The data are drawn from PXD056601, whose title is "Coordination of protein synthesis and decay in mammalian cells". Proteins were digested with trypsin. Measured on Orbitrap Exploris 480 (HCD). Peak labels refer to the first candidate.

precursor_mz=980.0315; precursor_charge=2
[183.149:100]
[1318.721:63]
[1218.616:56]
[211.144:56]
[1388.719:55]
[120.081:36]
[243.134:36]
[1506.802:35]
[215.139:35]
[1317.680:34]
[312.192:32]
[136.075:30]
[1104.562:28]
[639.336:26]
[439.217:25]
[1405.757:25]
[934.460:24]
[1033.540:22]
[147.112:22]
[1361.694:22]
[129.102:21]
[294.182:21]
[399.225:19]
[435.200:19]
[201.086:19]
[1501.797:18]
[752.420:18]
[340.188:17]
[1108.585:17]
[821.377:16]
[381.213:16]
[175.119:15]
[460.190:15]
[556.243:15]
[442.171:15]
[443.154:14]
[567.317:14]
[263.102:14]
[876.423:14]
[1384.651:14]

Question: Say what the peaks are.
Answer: 147.112 (y1 +K) | 439.217 (y3 +YE) | 639.336 (y5 +SI) | 752.420 (y6 +I) | 1108.585 (y9 +ENI) | 1318.721 (y11 +PI) | 1405.757 (y12 +S) | 1506.802 (y13 +T) | 243.134 (b2 +IE) | 340.188 (b3 +P) | 129.102 (y1-H2O) | 1388.719 (y12-NH3) | 215.139 (a2) | 312.192 (a3) | 399.225 (internal PITS) | 567.317 (internal PIENI) | 136.075 (imm. Y)

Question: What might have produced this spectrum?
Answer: IEPITSPIENIISIYEK [90%]
Probably co-isolated: QMAEIAVNAVLTVADMER [z=2] - 175.119 (y1) | 435.200 (y3) | 821.377 (y7) | 934.460 (y8) | 1218.616 (y11) | 1317.680 (y12) | 1501.797 (y14)